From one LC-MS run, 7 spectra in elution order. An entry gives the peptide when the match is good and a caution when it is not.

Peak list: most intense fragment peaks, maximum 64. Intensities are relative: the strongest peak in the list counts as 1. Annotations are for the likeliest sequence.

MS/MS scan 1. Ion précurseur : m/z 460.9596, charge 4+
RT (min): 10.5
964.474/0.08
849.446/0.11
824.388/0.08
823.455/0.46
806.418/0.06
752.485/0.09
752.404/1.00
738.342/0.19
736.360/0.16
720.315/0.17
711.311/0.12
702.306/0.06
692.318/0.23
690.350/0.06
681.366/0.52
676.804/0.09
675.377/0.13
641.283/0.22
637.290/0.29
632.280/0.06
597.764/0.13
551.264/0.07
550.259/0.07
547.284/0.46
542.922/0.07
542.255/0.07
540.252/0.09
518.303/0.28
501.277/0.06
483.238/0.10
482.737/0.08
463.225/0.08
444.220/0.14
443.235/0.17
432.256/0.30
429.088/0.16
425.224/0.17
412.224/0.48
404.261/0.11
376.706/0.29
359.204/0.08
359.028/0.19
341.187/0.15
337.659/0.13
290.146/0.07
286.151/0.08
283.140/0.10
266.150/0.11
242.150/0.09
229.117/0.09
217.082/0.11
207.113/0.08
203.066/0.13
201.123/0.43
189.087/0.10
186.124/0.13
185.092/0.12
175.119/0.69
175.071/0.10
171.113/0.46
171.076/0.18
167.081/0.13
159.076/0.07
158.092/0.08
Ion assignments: y_1+ +R 175.119 | y_4+ +GTV 432.256 | y_5+ +D 547.284 | y_6+ +K 675.377 | y_8+ +SS 849.446 | y_8++ 425.224 | y_9+ +D 964.474 | y_9++ 482.737 | y_10++ +D 540.252 | y_11++ +D 597.764 | y_12++ +S 641.283 | y_13++ +A 676.804 | y_14++ +S 720.315 | y_16+++ +GK 542.255 | b_2+ +TN(deam) 217.082 | y_1-NH3+ 158.092 | y_12-H2O++ 632.280 | y_14-H2O++ 711.311 | a_2+ 189.087 | y_9++ isotope 483.238
Match: TN(deam)GKSASDDDSSKDGTVR
Reliability: very likely, 90%
Precursor mass error: +0.6 ppm; Matched intensity: 29%

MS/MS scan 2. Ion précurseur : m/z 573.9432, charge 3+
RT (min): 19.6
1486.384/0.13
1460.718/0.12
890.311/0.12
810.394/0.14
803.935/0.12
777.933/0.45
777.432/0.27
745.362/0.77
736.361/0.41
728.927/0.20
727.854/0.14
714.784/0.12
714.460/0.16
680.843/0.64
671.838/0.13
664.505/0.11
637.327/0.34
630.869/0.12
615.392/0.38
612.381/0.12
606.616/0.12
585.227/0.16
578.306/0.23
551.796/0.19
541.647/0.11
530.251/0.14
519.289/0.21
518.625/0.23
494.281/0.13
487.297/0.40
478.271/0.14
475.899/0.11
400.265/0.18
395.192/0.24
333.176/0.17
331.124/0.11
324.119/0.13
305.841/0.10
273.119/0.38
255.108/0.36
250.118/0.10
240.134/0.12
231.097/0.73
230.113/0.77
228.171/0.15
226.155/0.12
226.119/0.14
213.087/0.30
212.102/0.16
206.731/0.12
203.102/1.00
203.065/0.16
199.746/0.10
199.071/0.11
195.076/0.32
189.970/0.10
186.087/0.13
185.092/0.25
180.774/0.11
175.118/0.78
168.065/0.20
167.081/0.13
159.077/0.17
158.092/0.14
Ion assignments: y_1+ +R 175.118 | y_3+ +PK 400.265 | y_4+ +S 487.297 | y_5+ +K 615.392 | y_6+ +V 714.460 | y_9++ +SDA 494.281 | y_10++ +N(deam) 551.796 | y_12++ +GN 637.327 | y_13++ +S 680.843 | y_14++ +E 745.362 | b_2+ +TE 231.097 | y_1-NH3+ 158.092 | y_13-H2O++ 671.838 | y_14-H2O++ 736.361 | b_2-H2O+ 213.087 | a_2+ 203.102 | int. SP-H2O 167.081 | int. SP 185.092 | int. N(deam)S 203.065 | int. PK 226.155 | int. VK 228.171
Match: TEESGNN(deam)SDAVKSPKR
Reliability: very likely, 90%
Alternatives: TEESGN(deam)NSDAVKSPKR (long shot, 5%)
Precursor mass error: +0.4 ppm; Matched intensity: 49%

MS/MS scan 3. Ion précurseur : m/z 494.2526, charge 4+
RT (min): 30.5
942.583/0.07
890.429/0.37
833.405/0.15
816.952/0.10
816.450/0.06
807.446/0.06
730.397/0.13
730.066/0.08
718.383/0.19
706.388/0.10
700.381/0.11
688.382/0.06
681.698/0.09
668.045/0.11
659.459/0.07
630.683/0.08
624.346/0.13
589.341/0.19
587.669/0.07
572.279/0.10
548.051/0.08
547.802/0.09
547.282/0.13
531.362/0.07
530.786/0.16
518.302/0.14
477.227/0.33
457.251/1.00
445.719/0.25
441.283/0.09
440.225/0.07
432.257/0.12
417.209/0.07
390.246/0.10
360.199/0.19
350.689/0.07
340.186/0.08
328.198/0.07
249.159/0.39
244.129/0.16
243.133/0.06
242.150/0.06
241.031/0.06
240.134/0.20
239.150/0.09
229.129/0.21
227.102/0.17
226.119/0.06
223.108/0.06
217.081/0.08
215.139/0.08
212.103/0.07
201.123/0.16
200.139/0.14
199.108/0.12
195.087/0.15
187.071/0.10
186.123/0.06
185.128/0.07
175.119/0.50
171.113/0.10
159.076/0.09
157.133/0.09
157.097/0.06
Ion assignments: y_1+ +R 175.119 | y_3+ +NA 360.199 | y_4+ +P 457.251 | y_4++ 229.129 | y_5+ +D 572.279 | b_2+ +AK 200.139 | b_3+ +Q 328.198 | b_4+ +I 441.283 | b_9++ 530.786 | y_4-NH3+ 440.225
Match: AKQIVC(cys)KAVVNEDPNAR
Reliability: very likely, 85%
Precursor mass error: -0.5 ppm; Matched intensity: 28%

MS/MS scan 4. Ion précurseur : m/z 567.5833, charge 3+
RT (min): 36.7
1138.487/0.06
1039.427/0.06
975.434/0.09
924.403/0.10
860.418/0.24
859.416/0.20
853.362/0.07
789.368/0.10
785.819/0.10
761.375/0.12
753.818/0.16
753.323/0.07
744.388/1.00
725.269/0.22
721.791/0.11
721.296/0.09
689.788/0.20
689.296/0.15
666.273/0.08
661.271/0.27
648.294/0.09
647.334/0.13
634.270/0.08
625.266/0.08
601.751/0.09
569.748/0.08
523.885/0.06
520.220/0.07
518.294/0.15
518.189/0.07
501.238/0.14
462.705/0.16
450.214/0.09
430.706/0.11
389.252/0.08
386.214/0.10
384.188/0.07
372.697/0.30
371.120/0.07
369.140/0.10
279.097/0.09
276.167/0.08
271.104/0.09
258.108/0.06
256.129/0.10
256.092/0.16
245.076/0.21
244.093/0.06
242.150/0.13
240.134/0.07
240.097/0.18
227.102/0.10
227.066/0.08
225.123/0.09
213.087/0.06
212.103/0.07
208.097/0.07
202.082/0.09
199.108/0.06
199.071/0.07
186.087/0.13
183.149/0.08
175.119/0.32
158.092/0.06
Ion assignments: y_1+ +R 175.119 | y_3+ +QM(ox) 450.214 | y_5+ +C(cam)D 725.269 | y_6+ +K 853.362 | y_7+ +A 924.403 | y_7++ 462.705 | y_8+ +D 1039.427 | y_8++ 520.220 | y_9++ +Y 601.751 | y_10++ +E 666.273 | b_2+ +IQ 242.150 | y_1-NH3+ 158.092 | y_3-CH4SO+ 386.214 | y_4-CH4SO+ 501.238 | y_5-CH4SO+ 661.271 | y_6-CH4SO+ 789.368 | y_7-CH4SO++ 430.706 | y_8-CH4SO+ 975.434 | y_9-CH4SO+ 1138.487 | y_9-CH4SO++ 569.748 | y_10-CH4SO++ 634.270 | y_11-H2O++ 721.296 | y_11-NH3++ 721.791 | y_12-NH3++ 785.819 | b_2-NH3+ 225.123
Match: IQQEYDAKC(cam)DQM(ox)R
Reliability: near certain, 99%
Precursor mass error: -0.8 ppm; Matched intensity: 35%

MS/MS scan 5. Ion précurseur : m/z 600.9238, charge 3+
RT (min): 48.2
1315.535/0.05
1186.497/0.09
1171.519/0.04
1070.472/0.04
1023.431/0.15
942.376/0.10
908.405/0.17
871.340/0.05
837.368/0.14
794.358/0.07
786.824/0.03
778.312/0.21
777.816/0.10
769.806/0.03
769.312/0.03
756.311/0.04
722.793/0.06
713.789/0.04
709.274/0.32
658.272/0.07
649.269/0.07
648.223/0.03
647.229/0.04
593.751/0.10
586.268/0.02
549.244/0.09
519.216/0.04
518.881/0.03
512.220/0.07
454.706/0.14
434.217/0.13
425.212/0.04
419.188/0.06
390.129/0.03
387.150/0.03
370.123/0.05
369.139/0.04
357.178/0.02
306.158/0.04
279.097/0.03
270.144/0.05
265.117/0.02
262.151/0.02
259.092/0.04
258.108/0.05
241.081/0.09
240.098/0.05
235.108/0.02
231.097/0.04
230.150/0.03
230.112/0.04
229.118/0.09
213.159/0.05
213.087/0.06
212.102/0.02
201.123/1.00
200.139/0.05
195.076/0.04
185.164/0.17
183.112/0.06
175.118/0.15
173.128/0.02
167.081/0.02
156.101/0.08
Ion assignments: y_1+ +R 175.118 | y_2+ +M 306.158 | y_3+ +Q 434.217 | y_4+ +D 549.244 | y_5+ +C(cam) 709.274 | y_6+ +K 837.368 | y_6++ 419.188 | y_7+ +A 908.405 | y_7++ 454.706 | y_8+ +D 1023.431 | y_8++ 512.220 | y_9+ +Y 1186.497 | y_9++ 593.751 | y_10+ +E 1315.535 | y_10++ 658.272 | y_11++ +Q(deam) 722.793 | y_12++ +Q 786.824 | b_2+ +DI 229.118 | b_3+ +Q 357.178 | y_10-H2O++ 649.269 | y_11-H2O++ 713.789 | y_12-H2O++ 777.816 | a_2+ 201.123 | int. AK 200.139 | int. QQ(deam)-CO 230.112 | int. Q(deam)E-CO 231.097 | int. Q(deam)E-H2O 241.081 | int. QQ(deam) 258.108 | int. Q(deam)E 259.092 | int. YD 279.097 | int. QQ(deam)E-H2O 369.139 | int. QQ(deam)E 387.150
Match: DIQQ(deam)EYDAKC(cam)DQMR
Reliability: near certain, 98%
Precursor mass error: +2.3 ppm; Matched intensity: 69%

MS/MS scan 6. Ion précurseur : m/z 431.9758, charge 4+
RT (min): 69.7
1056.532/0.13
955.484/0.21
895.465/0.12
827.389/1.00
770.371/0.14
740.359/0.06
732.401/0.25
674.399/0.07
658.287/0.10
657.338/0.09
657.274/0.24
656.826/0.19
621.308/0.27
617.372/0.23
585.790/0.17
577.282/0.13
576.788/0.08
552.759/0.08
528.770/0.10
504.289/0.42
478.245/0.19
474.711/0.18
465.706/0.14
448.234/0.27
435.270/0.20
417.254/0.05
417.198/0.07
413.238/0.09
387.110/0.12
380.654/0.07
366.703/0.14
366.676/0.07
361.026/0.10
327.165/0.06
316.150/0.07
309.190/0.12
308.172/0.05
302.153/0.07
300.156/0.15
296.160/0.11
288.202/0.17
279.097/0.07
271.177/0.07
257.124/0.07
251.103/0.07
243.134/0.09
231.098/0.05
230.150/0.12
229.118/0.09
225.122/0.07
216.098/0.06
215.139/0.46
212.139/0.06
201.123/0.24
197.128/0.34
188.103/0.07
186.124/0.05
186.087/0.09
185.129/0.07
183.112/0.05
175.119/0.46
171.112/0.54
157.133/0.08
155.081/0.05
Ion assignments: y_1+ +R 175.119 | y_2+ +I 288.202 | y_3+ +F 435.270 | y_5+ +IC(cys) 770.371 | y_6+ +G 827.389 | y_7+ +K 955.484 | y_7++ 478.245 | y_8+ +T 1056.532 | y_8++ 528.770 | y_9++ +N 585.790 | y_10++ +A 621.308 | y_11++ +A 656.826 | b_2+ +AV 171.112 | b_3+ +E 300.156 | b_4+ +L 413.238 | y_2-NH3+ 271.177 | y_9-H2O++ 576.788 | y_9-NH3++ 577.282 | int. LA-CO 157.133 | int. LA 185.129 | int. AN 186.087 | int. KG 186.124 | int. NT-CO 188.103 | int. VE-CO 201.123 | int. TK-H2O 212.139 | int. EL-CO 215.139 | int. NT 216.098 | int. EL-H2O 225.122 | int. VE 229.118 | int. TK 230.150 | int. EL 243.134 | int. AAN 257.124
Match: AVELAANTKGIC(cys)FIR
Reliability: very likely, 90%
Precursor mass error: -0.5 ppm; Matched intensity: 60%

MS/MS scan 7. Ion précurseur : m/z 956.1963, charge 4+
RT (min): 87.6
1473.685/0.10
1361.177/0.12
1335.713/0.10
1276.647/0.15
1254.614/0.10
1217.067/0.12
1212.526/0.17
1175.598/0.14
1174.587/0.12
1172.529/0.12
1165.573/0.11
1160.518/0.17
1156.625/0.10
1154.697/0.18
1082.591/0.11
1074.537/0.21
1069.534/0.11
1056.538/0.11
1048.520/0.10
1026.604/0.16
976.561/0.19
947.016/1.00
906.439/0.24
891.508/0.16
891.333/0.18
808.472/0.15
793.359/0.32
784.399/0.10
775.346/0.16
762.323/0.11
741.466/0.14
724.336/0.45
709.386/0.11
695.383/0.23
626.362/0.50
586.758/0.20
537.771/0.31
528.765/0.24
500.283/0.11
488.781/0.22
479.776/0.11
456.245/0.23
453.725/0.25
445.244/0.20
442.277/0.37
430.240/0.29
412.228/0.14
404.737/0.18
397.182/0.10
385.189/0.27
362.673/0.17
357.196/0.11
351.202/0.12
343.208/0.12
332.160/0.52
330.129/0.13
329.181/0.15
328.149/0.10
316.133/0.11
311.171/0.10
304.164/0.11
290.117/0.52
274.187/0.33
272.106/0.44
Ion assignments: y_2+ +VR 274.187 | y_6+ 724.336 | y_6++ 362.673 | y_7+ +S(ph) 891.333 | y_10++ +PAI 586.758 | b_3+ +AMS 290.117 | b_7+ 762.323 | y_3-H3PO4+ 343.208 | y_4-H3PO4+ 430.240 | y_6-H3PO4+ 626.362 | y_7-H3PO4+ 793.359 | y_7-H3PO4++ 397.182 | y_8-H3PO4+ 906.439 | y_8-H3PO4++ 453.725 | y_10-H3PO4+ 1074.537 | y_10-H3PO4++ 537.771 | y_26-NH3++ 1473.685 | b_3-H2O+ 272.106 | b_4-H2O+ 385.189 | b_20-H3PO4++ 1069.534 | b_24-H3PO4++ 1276.647 | int. SLQ-H2O 311.171 | int. PTE 328.149 | int. SLQ 329.181 | int. PTEK 456.245
Match: AMSLQC(cam)APTEKPLSDTIKS(ph)PVVSEPAIS(ph)PVSS(ph)VR
Reliability: toss-up, 50%
Alternatives: AMSLQC(cam)APTEKPLS(ph)DTIKSPVVSEPAIS(ph)PVSS(ph)VR (long shot, 15%); AMSLQC(cam)APTEKPLSDT(ph)IKSPVVSEPAIS(ph)PVSS(ph)VR (long shot, 10%); AMSLQC(cam)APT(ph)EKPLSDTIKSPVVSEPAIS(ph)PVSS(ph)VR (long shot, 5%)

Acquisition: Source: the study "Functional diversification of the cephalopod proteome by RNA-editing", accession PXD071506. Organisms in this study: Homo sapiens and Doryteuthis pealeii. The enzyme used for digestion was trypsin. Fragmentation: HCD; instrument: Orbitrap Exploris 480.